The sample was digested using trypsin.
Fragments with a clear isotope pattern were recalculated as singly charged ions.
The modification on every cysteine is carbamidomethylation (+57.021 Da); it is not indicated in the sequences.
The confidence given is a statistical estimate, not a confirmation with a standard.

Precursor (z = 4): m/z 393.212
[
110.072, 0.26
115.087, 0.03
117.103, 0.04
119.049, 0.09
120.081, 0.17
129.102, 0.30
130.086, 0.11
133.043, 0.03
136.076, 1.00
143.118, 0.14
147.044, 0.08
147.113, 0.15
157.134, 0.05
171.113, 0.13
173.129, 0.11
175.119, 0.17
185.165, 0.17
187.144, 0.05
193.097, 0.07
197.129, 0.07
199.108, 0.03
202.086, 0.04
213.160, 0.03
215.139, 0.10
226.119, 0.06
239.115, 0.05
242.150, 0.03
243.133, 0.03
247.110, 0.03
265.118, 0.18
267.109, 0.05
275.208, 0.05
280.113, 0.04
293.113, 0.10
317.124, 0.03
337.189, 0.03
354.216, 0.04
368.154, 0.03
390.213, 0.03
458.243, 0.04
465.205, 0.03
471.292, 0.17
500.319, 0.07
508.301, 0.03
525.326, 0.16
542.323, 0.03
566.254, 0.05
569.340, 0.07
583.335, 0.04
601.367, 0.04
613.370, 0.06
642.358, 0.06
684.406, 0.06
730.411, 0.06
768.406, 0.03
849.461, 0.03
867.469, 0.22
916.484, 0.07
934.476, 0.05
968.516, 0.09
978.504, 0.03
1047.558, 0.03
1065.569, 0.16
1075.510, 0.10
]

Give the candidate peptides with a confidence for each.
1. YELVPTHETPQKK (confidence 99%)

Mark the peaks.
{"147.113": "y1", "275.208": "y2", "500.319": "y4", "601.367": "y5", "730.411": "y6", "867.469": "y7", "968.516": "y8", "1065.569": "y9", "293.113": "b2", "129.102": "y1-H2O", "130.086": "y1-NH3", "242.150": "y4-NH3^2+", "849.461": "y7-H2O", "1047.558": "y9-H2O", "265.118": "a2", "171.113": "internal PT-CO", "185.165": "internal LV-CO", "197.129": "internal VP", "199.108": "internal PT", "213.160": "internal LV", "215.139": "internal EL-CO", "226.119": "internal PQ", "239.115": "internal TH", "243.133": "internal EL", "267.109": "internal HE", "354.216": "internal PQK", "368.154": "internal THE", "566.254": "internal PTHET", "110.072": "imm H", "136.076": "imm Y"}

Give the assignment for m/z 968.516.
The peak at m/z 968.516 is y8: the last 8 residues (THETPQKK), charge 1+.

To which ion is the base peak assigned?
The peak at m/z 136.076 is assigned to imm Y, which represents the immonium ion of tyrosine.